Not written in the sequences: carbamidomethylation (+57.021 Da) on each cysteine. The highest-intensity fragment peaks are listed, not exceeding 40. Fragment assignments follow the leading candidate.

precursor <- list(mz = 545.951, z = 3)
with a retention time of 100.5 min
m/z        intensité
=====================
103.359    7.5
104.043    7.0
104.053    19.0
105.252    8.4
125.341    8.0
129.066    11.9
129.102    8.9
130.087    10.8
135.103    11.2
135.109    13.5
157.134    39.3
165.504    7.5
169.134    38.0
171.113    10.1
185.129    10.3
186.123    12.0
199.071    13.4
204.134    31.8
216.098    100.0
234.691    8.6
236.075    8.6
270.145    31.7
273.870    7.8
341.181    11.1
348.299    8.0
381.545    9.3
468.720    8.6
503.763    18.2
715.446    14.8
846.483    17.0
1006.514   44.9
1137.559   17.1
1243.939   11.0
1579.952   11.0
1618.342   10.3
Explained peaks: 204.13 y2 +GK | 715.45 y6 | 846.48 y7 +M | 1006.51 y8 +C | 503.76 y8(2+) | 1137.56 y9 +M | 216.10 b2 +TN | 129.10 y1-H2O | 130.09 y1-NH3 | 186.12 y2-H2O | 199.07 b2-NH3 | 157.13 int. AL-CO | 171.11 int. VA | 185.13 int. AL | 104.05 imm M
Leading candidate: TNVALMCMLREIGK (90%)
Matched intensity: 61%
Cleavages seen: 6 of 13
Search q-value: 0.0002
Source protein: U5 small nuclear ribonucleoprotein 200 kDa helicase (Snrnp200, Q6P4T2)
Position in protein: 510-523
Taxon: Mus musculus
Measured neutral mass: 1634.831 Da

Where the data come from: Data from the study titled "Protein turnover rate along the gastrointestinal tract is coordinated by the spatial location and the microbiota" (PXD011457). The material is from Mus musculus. Peptides were produced with trypsin as the protease. Fragmentation was done with HCD.